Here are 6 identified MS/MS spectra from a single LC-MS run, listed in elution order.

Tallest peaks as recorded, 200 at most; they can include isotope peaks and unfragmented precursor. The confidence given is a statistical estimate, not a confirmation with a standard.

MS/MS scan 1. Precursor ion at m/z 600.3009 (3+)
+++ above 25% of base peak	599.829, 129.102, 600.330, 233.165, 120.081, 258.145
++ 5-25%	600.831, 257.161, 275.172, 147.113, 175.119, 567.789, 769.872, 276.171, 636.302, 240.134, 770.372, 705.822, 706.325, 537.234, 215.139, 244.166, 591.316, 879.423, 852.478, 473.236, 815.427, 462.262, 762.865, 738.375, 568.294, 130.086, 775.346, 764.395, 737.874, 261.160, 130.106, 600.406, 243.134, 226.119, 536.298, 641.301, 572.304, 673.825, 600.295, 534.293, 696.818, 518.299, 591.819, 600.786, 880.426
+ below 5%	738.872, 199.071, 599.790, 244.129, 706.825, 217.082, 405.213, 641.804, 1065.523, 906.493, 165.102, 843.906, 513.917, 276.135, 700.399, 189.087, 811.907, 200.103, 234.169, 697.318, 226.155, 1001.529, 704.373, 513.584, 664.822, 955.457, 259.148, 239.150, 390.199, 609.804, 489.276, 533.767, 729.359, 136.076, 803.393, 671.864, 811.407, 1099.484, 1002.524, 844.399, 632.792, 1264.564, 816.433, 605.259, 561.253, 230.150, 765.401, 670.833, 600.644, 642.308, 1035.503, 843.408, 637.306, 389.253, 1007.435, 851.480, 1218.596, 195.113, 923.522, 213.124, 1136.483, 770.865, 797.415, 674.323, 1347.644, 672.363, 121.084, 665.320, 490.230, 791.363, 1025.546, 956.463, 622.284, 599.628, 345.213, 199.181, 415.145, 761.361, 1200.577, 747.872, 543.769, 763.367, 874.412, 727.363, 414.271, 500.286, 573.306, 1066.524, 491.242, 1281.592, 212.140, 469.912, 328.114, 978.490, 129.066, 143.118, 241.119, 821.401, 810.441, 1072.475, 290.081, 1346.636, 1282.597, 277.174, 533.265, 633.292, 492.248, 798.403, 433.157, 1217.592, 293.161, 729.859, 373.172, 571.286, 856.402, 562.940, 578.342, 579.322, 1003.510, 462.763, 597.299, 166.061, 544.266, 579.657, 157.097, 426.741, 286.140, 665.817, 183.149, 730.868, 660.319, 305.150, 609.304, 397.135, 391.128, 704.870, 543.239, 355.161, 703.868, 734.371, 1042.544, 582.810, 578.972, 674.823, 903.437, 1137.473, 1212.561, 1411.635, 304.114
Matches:
1. LFKESESVDKVM[Oxidation]DQK 99%
Bond coverage: 13 of 14
Taxon: Homo sapiens
Neutral mass: 1797.881 Da
Peak labels: 120.081 = imm(F), 121.084 = imm(F) 13C, 129.102 = y1-H2O, 130.086 = y1-NH3, 130.106 = y1-H2O 13C, 147.113 = y1, 233.165 = a2, 234.169 = a2 13C, 257.161 = y2-H2O, 258.145 = y2-NH3, 259.148 = y2-NH3 13C, 261.160 = b2, 275.172 = y2, 304.114 = internal-SES, 373.172 = y3-NH3, 389.253 = b3, 390.199 = y3, 391.128 = internal-M[Oxidation]DQ, 405.213 = internal-FKE, 433.157 = internal-ESES, 473.236 = y4-CH4SO, 490.230 = internal-DKVM[Oxidation], 492.248 = internal-FKES, 500.286 = b4-H2O, 513.584 = y13+++, 513.917 = y13+++ 13C, 518.299 = b4, 533.265 = y9++, 537.234 = y4, 572.304 = y5-CH4SO, 573.306 = y5-CH4SO 13C, 578.972 = p-CH4SO+++, 609.304 = y11-CH4SO++, 632.792 = y11-NH3++, 633.292 = y11-NH3++ 13C, 636.302 = y5, 637.306 = y5 13C, 641.301 = y11++, 641.804 = y11++ 13C, 642.308 = y11++ 13C2, 673.825 = y12-CH4SO++, 674.323 = y12-CH4SO++ 13C, 674.823 = y12-CH4SO++ 13C2, 696.818 = y12-H2O++, 697.318 = y12-H2O++ 13C, 700.399 = y6-CH4SO, 705.822 = y12++, 706.325 = y12++ 13C, 706.825 = y12++ 13C2, 734.371 = b6, 737.874 = y13-CH4SO++, 738.375 = y13-CH4SO++ 13C, 738.872 = y13-CH4SO++ 13C2, 761.361 = y13-NH3++, 762.865 = b13++, 763.367 = b13++ 13C, 764.395 = y6, 765.401 = y6 13C, 769.872 = y13++, 770.372 = y13++ 13C, 803.393 = b7-H2O, 811.407 = y14-CH4SO++, 811.907 = y14-CH4SO++ 13C, 815.427 = y7-CH4SO, 816.433 = y7-CH4SO 13C, 821.401 = b7, 843.408 = y14++, 843.906 = y14++ 13C, 879.423 = y7, 880.426 = y7 13C, 903.437 = b8-NH3, 978.490 = y8, 1001.529 = y9-CH4SO, 1002.524 = y9-CH4SO 13C, 1035.503 = b9, 1065.523 = y9, 1066.524 = y9 13C, 1264.564 = y11-NH3, 1281.592 = y11, 1282.597 = y11 13C, 1346.636 = y12-CH4SO, 1347.644 = y12-CH4SO 13C

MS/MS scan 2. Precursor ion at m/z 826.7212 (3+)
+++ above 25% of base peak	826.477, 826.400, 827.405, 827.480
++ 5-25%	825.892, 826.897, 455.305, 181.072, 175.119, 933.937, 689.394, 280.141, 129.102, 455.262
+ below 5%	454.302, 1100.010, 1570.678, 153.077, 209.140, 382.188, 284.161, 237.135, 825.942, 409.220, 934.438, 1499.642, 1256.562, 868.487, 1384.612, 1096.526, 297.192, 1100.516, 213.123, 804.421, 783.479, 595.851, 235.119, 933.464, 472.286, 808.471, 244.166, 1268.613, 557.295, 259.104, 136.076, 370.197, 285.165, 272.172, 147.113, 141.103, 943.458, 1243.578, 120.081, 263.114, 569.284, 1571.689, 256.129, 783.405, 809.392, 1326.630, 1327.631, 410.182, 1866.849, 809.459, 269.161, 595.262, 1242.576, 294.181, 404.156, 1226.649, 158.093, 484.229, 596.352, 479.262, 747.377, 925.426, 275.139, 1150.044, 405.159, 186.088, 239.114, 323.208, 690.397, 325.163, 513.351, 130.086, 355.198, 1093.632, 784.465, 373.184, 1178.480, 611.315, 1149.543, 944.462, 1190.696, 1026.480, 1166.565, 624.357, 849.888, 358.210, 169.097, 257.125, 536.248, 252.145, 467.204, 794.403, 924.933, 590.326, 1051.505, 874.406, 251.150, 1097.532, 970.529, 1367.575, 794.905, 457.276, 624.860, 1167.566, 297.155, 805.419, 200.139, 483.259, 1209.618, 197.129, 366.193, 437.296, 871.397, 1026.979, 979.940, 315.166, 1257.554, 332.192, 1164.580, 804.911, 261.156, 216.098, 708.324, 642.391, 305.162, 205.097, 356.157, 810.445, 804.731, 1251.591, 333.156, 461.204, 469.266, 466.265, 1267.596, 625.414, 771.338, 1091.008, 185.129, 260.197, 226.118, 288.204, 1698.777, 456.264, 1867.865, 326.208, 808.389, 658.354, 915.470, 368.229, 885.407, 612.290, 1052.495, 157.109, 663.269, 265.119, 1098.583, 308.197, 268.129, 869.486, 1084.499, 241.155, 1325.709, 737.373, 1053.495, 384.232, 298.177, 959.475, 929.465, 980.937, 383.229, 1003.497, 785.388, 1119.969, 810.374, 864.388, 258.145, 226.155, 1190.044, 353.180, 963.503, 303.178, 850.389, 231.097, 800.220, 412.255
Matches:
1. [Carbamyl]-HVFGQPAKADQC[Carbamidomethyl]YEDVRVSQT 99%
Bond coverage: 16 of 20
Taxon: Homo sapiens
Neutral mass: 2477.142 Da
Peak labels: 120.081 = imm(F), 136.076 = imm(Y), 153.077 = a1, 181.072 = b1, 231.097 = y2-NH3, 252.145 = a2, 280.141 = b2, 297.155 = internal-QPA, 297.192 = internal-PAK, 315.166 = internal-KAD, 333.156 = internal-FGQ, 368.229 = internal-PAKA, 483.259 = internal-PAKAD, 484.229 = b4, 590.326 = y5, 595.262 = b5-NH3, 611.315 = internal-PAKADQ, 612.290 = b5, 689.394 = y6, 690.397 = y6 13C, 804.421 = y7, 805.419 = y7 13C, 849.888 = y14++, 850.389 = y14++ 13C, 885.407 = y15++, 924.933 = y16-H2O++, 925.426 = y16-NH3++, 933.464 = y8, 933.937 = y16++, 934.438 = y16++ 13C, 1026.480 = y18++, 1026.979 = y18++ 13C, 1091.008 = y19-H2O++, 1096.526 = y9, 1097.532 = y9 13C, 1100.010 = y19++, 1100.516 = y19++ 13C, 1149.543 = y20++, 1150.044 = y20++ 13C, 1256.562 = y10, 1384.612 = y11, 1499.642 = y12, 1570.678 = y13, 1571.689 = y13 13C, 1698.777 = y14, 1866.849 = y16, 1867.865 = y16 13C

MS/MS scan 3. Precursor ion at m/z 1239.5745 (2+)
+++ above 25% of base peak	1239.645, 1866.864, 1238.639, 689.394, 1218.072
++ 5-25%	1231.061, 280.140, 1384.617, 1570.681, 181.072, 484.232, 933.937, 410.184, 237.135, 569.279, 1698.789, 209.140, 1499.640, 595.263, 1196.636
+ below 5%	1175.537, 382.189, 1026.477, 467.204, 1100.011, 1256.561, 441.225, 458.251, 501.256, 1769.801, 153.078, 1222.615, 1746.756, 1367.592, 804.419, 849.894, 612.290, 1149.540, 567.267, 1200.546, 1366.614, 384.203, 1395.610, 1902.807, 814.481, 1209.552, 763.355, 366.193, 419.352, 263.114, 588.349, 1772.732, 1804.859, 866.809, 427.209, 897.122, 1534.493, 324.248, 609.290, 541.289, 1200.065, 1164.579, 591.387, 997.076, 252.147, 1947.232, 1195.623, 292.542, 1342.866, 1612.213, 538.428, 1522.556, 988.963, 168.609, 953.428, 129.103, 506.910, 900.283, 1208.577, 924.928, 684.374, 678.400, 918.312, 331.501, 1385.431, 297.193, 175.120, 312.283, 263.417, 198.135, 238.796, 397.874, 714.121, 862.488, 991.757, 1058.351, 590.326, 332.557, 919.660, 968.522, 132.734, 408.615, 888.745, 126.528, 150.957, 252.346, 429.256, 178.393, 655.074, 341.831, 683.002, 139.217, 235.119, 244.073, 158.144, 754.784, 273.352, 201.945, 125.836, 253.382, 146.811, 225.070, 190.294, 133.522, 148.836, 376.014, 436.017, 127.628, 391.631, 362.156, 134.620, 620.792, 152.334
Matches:
1. [Carbamyl]-HVFGQPAKADQC[Carbamidomethyl]YEDVRVSQT 99%
Bond coverage: 14 of 20
Taxon: Homo sapiens
Neutral mass: 2477.134 Da
Peak labels: 153.078 = a1, 181.072 = b1, 252.147 = a2, 280.140 = b2, 297.193 = internal-PAK, 427.209 = b3, 484.232 = b4, 590.326 = y5, 595.263 = b5-NH3, 612.290 = b5, 689.394 = y6, 763.355 = b7-NH3, 804.419 = y7, 849.894 = y14++, 924.928 = y16-H2O++, 933.937 = y16++, 988.963 = y17-H2O++, 1026.477 = y18++, 1100.011 = y19++, 1149.540 = y20++, 1231.061 = p-NH3++, 1256.561 = y10, 1366.614 = y11-H2O, 1367.592 = y11-NH3, 1384.617 = y11, 1499.640 = y12, 1570.681 = y13, 1698.789 = y14, 1769.801 = y15, 1772.732 = b15-NH3, 1866.864 = y16

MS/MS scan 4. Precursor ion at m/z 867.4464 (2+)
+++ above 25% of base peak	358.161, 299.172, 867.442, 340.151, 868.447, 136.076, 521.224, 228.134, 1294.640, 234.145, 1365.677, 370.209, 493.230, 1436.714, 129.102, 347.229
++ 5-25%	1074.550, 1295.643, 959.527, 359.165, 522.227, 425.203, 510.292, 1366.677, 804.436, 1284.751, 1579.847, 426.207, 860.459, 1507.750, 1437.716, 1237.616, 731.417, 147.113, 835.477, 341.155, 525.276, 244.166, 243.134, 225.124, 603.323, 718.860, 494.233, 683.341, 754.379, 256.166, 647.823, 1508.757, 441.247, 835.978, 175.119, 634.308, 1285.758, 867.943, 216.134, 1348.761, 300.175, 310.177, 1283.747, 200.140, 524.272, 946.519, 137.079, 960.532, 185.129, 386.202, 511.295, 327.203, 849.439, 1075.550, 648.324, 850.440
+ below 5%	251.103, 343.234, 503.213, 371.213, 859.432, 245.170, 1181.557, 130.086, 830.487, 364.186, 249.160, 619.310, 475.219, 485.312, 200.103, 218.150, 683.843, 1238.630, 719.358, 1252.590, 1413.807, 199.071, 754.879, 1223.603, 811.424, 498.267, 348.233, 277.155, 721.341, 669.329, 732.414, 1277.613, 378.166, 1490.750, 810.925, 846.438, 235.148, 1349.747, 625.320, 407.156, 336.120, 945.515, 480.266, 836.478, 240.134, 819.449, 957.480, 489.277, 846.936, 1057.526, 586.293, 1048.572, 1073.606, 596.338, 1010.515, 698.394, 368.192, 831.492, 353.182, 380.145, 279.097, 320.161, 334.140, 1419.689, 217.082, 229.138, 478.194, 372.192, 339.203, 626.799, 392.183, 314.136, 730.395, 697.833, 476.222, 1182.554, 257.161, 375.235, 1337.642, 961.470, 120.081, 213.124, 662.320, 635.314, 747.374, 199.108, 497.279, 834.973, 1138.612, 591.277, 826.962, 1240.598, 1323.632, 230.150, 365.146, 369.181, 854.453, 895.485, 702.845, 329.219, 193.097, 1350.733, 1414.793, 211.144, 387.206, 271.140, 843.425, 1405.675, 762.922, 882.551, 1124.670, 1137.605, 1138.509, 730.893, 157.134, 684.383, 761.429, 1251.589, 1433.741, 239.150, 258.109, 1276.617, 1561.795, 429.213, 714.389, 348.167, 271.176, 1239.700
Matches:
1. [Acetyl]-ALAAAGYDVEKNNSRI 99%
Bond coverage: 13 of 15
Neutral mass: 1732.878 Da
Peak labels: 136.076 = imm(Y), 137.079 = imm(Y) 13C, 200.103 = internal-AAG, 256.166 = internal-LAA, 271.140 = internal-AAAG, 271.176 = y2-NH3, 327.203 = internal-LAAA, 336.120 = internal-GYD, 375.235 = y3, 378.166 = internal-YDV, 407.156 = internal-AGYD, 480.266 = y8++, 489.277 = y4, 586.293 = y5-NH3, 603.323 = y5, 619.310 = y10++, 647.823 = y11++, 648.324 = y11++ 13C, 683.341 = y12++, 683.843 = y12++ 13C, 714.389 = y6-NH3, 718.860 = y13++, 719.358 = y13++ 13C, 731.417 = y6, 732.414 = y6 13C, 754.379 = y14++, 754.879 = y14++ 13C, 810.925 = y15++, 811.424 = y15++ 13C, 843.425 = y7-NH3, 860.459 = y7, 867.442 = p++, 867.943 = p++ 13C, 959.527 = y8, 960.532 = y8 13C, 1057.526 = y9-NH3, 1074.550 = y9, 1075.550 = y9 13C, 1237.616 = y10, 1276.617 = y11-H2O, 1277.613 = y11-NH3, 1294.640 = y11, 1295.643 = y11 13C, 1365.677 = y12, 1366.677 = y12 13C, 1419.689 = y13-NH3, 1436.714 = y13, 1437.716 = y13 13C, 1507.750 = y14, 1508.757 = y14 13C

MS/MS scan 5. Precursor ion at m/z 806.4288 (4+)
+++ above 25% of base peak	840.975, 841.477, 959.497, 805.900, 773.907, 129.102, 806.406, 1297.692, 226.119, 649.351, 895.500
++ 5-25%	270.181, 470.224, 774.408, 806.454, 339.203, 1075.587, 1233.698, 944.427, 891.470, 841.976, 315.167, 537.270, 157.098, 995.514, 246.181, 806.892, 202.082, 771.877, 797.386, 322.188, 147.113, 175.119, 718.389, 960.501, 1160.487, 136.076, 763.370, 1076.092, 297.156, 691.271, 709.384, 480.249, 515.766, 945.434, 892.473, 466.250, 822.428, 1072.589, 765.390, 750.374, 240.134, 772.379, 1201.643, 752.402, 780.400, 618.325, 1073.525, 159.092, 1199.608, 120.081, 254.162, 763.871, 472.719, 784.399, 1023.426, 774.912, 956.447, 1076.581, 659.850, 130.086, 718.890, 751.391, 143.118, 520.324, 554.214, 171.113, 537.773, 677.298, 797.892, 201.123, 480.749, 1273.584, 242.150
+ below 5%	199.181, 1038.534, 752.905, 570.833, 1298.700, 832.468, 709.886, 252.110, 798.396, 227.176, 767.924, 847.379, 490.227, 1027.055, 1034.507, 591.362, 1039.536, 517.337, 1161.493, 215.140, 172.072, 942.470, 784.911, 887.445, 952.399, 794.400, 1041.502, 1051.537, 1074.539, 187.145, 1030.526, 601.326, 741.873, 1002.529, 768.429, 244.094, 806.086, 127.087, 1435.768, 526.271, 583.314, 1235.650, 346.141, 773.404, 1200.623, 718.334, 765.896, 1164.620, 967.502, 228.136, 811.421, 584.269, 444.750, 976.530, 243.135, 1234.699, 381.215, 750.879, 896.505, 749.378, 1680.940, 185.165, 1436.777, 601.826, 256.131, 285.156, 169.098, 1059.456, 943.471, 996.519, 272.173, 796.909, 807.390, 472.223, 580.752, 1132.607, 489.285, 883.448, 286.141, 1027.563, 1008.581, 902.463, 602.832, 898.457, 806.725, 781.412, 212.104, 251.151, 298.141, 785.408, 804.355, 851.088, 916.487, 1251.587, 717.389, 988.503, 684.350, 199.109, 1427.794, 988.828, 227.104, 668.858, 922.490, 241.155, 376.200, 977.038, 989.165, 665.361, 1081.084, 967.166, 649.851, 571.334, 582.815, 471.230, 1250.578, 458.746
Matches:
1. [Carbamyl]-LLLHAC[Carbamidomethyl]AHNPTGVDPRPEQWKEIATVVK 90%
Bond coverage: 15 of 27
Taxon: Homo sapiens
Neutral mass: 3221.686 Da
Peak labels: 129.102 = a1, 130.086 = y1-NH3, 147.113 = y1, 157.098 = b1, 159.092 = imm(W), 215.140 = y4-NH3++, 246.181 = y2, 256.131 = internal-PTG, 270.181 = b2, 322.188 = internal-LHA, 376.200 = b6++, 470.224 = internal-PTGVD, 471.230 = internal-PTGVD 13C, 480.249 = b8++, 480.749 = b8++ 13C, 517.337 = y5, 520.324 = b4, 537.270 = b9++, 537.773 = b9++ 13C, 591.362 = b5, 717.389 = y19+++, 751.391 = b6, 763.370 = b14-NH3++, 763.871 = b14-NH3++ 13C, 771.877 = b14++, 772.379 = b14++ 13C, 794.400 = internal-PRPEQW, 822.428 = b7, 832.468 = y14-NH3++, 840.975 = y14++, 841.477 = y14++ 13C, 841.976 = y14++ 13C2, 898.457 = b16++, 959.497 = b8, 960.501 = b8 13C, 976.530 = y17++, 977.038 = y17++ 13C, 1027.055 = y18++, 1027.563 = y18++ 13C, 1073.525 = b9, 1075.587 = y19++, 1076.092 = y19++ 13C, 1132.607 = y20++, 1427.794 = y12, 1680.940 = y14

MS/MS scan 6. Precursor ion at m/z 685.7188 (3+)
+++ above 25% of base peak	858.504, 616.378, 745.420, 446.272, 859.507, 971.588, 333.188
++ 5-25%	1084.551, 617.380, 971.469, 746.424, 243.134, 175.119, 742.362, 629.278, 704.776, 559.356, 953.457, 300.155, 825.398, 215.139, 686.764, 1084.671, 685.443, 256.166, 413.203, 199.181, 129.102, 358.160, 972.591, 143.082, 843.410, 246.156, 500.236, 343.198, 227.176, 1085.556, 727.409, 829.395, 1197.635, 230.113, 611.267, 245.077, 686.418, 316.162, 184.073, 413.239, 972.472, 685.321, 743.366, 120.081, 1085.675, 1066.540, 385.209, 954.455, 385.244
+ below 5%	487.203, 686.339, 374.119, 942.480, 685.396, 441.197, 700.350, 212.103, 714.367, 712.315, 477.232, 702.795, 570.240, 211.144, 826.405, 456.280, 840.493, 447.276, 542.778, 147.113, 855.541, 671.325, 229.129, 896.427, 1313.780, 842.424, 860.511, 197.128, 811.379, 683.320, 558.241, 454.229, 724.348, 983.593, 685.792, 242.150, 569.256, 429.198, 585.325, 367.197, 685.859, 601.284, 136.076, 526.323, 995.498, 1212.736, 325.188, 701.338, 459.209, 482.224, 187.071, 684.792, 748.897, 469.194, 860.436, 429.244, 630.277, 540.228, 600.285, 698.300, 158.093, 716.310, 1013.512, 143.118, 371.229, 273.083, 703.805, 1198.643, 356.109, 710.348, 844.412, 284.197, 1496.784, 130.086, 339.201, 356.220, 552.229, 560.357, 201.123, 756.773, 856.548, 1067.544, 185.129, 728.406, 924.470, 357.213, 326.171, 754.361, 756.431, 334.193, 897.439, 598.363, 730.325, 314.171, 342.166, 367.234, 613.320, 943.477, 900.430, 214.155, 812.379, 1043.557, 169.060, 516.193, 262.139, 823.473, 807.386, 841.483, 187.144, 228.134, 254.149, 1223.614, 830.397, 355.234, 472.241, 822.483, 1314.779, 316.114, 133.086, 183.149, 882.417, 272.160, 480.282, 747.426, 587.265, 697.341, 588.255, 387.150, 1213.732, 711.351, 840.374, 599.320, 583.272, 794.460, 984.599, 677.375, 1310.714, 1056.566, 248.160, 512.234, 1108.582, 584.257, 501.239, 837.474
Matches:
1. AALEDELTQLILEGLISAR 99%
Bond coverage: 17 of 18
Taxon: Homo sapiens
Neutral mass: 2054.135 Da
Peak labels: 143.082 = b2, 158.093 = y1-NH3, 169.060 = internal-EG-H2O, 175.119 = y1, 185.129 = internal-AL, 187.071 = internal-EG, 187.144 = internal-LT-CO, 197.128 = internal-LT-H2O, 199.181 = internal-LI-CO, 201.123 = internal-IS, 212.103 = internal-TQ-H2O, 214.155 = internal-QL-CO, 215.139 = internal-LT, 227.176 = internal-LI, 229.129 = y2-NH3, 230.113 = internal-TQ, 242.150 = internal-QL, 243.134 = internal-LE, 245.077 = internal-ED, 246.156 = y2, 254.149 = internal-ISA-H2O, 256.166 = b3, 272.160 = internal-ISA, 284.197 = internal-GLI, 300.155 = internal-LEG, 314.171 = internal-ALE, 316.162 = y3-NH3, 325.188 = internal-LTQ-H2O, 333.188 = y3, 334.193 = y3 13C, 343.198 = internal-LTQ, 355.234 = internal-QLI, 356.109 = internal-EDE-H2O, 356.220 = internal-ILE, 357.213 = a4, 358.160 = internal-LED, 367.197 = b4-H2O, 371.229 = internal-GLIS, 374.119 = internal-EDE, 385.209 = b4, 385.244 = internal-LISA, 413.239 = internal-ILEG, 429.198 = internal-ALED, 429.244 = y4-NH3, 446.272 = y4, 447.276 = y4 13C, 456.280 = internal-LTQL, 459.209 = internal-DELT, 472.241 = a5, 482.224 = b5-H2O, 487.203 = internal-LEDE, 500.236 = b5, 501.239 = b5 13C, 559.356 = y5, 560.357 = y5 13C, 598.363 = y6-H2O, 601.284 = a6, 611.267 = b6-H2O, 616.378 = y6, 617.380 = y6 13C, 629.278 = b6, 630.277 = b6 13C, 714.367 = a7, 724.348 = b7-H2O, 727.409 = y7-H2O, 728.406 = y7-H2O 13C, 742.362 = b7, 743.366 = b7 13C, 745.420 = y7, 746.424 = y7 13C, 747.426 = y7 13C2, 825.398 = b8-H2O, 826.405 = b8-H2O 13C, 840.493 = y8-H2O, 841.483 = y8-NH3, 843.410 = b8, 844.412 = b8 13C, 858.504 = y8, 859.507 = y8 13C, 860.511 = y8 13C2, 943.477 = a9, 953.457 = b9-H2O, 954.455 = b9-H2O 13C, 971.469 = b9, 971.588 = y9, 972.472 = b9 13C, 972.591 = y9 13C, 1066.540 = b10-H2O, 1067.544 = b10-H2O 13C, 1084.551 = b10, 1084.671 = y10, 1085.556 = b10 13C, 1085.675 = y10 13C, 1197.635 = b11, 1198.643 = b11 13C, 1212.736 = y11, 1213.732 = y11 13C, 1310.714 = b12, 1313.780 = y12, 1314.779 = y12 13C, 1496.784 = b14

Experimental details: Species sampled: Homo sapiens. Recorded for this sample: clinical group: histologically normal; time: adult; material: natural killer cells; extract: basic reversed-phase peptide fractionation; method: basic reversed-phase fractionation, LTQ Orbitrap Elite; fraction: 27. Method used for fragmentation: HCD.